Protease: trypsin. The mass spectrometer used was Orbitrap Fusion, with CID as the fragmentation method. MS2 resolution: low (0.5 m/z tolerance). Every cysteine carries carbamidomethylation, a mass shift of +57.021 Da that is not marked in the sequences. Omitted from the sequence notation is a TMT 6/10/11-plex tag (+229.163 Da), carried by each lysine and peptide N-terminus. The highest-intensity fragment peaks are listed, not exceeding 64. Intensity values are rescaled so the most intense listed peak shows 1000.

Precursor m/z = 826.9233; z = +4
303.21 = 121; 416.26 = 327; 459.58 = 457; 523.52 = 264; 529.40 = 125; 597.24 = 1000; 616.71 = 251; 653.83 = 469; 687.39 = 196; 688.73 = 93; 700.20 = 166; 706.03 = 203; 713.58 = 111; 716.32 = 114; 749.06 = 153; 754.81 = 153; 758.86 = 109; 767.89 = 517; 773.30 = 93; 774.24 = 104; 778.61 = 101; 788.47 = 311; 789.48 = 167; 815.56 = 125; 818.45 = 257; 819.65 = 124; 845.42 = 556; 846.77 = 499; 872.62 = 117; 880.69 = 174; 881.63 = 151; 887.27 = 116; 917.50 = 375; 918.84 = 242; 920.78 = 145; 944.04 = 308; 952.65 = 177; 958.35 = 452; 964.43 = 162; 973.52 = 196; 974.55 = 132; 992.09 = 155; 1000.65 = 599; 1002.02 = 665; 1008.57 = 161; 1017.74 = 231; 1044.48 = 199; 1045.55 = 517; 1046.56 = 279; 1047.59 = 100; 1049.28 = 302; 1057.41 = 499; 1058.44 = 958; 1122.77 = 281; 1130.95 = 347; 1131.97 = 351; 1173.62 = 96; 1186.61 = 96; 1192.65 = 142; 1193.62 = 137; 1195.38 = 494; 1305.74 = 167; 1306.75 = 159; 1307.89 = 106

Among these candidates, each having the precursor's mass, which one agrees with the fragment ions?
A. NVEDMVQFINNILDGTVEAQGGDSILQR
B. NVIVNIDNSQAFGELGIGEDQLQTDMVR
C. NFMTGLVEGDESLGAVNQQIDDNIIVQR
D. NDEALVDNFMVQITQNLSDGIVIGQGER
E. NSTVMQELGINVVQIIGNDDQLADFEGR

Option A: NVEDMVQFINNILDGTVEAQGGDSILQR.

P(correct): 0.99
Interpreted peaks:
mz,ion
303.21,y(2)
416.26,y(3)
529.40,y(4)
687.39,b(4)
716.32,y(14)^2
773.30,y(15)^2
788.47,y(7)
789.48,y(7) isotope
818.45,b(5)
845.42,y(8)
917.50,b(6)
973.52,y(9)
974.55,y(9) isotope
1000.65,y(19)^2
1044.48,y(10)
1045.55,b(7)
1046.56,b(7) isotope
1057.41,y(20)^2
1130.95,y(21)^2 or b(18)^2
1173.62,y(11)
1192.65,b(8)
1305.74,b(9)
1306.75,b(9) isotope